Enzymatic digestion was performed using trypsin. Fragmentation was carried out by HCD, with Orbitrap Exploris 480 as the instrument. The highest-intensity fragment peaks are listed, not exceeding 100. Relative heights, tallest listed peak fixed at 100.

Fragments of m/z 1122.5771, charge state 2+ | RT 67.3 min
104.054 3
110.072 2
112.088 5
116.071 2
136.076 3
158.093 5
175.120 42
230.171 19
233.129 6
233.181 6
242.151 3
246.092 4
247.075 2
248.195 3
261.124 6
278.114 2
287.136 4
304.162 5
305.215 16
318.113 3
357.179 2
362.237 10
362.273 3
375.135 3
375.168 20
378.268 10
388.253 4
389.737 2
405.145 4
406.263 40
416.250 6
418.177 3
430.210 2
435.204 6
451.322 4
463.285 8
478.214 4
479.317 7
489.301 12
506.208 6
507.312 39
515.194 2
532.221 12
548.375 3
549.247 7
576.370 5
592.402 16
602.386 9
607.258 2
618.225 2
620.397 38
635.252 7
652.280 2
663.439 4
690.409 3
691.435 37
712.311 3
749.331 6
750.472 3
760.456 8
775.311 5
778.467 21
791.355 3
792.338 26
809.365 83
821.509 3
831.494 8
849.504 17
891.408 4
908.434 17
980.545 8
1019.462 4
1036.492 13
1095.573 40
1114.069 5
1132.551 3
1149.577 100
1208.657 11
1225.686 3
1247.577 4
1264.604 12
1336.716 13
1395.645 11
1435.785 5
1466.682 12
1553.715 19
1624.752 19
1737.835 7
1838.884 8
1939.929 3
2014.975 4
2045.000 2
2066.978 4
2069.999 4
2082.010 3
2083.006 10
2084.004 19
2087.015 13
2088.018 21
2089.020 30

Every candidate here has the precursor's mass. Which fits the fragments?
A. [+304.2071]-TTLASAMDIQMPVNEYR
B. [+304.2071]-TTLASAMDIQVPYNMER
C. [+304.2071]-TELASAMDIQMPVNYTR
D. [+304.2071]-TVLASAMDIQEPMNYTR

B: [+304.2071]-TTLASAMDIQVPYNMER. b and y ions matched in the spectrum: 22 for A, 27 for B, 4 for C and 4 for D.

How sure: 0.99
Identified fragments:
y9 1149.577
y6 809.365
y1 175.120
b8 1095.573
b1 406.263
b2 507.312
b3 620.397
b4 691.435
y6-NH3 792.338
b5 778.467
internal PYN 375.168
y13 1553.715
y14 1624.752
b6 849.504
y7 908.434
tag ion 305.215
a3 592.402
y8 1036.492
b10 1336.716
y4-NH3 532.221
y10 1264.604
b2-H2O 489.301
y12 1466.682
y11 1395.645
b9 1208.657
a1 378.268
b3-H2O 602.386
y16 1838.884
b5-H2O 760.456
b7 980.545
b6-H2O 831.494
y4 549.247
a2 479.317
internal PYNME 635.252
y15 1737.835
y3 435.204
internal PY-CO 233.129
internal PYNM 506.208
internal PY 261.124
p-NH3²⁺ 1114.069
b11 1435.785
y2 304.162
y1-NH3 158.093
Imm-R-NH3 112.088
y7-NH3 891.408
a4 663.439
internal SAMD 405.145
internal NM 246.092
y2-NH3 287.136
y10-NH3 1247.577
y8-NH3 1019.462
internal NME 375.135
Imm-Y 136.076
Imm-M 104.054
y5 712.311
y3-NH3 418.177
internal AMD 318.113
a5 750.472
y9-NH3 1132.551
y6-H2O 791.355
internal IQ 242.151
a6 821.509
internal YN 278.114
internal DIQ 357.179
internal MD 247.075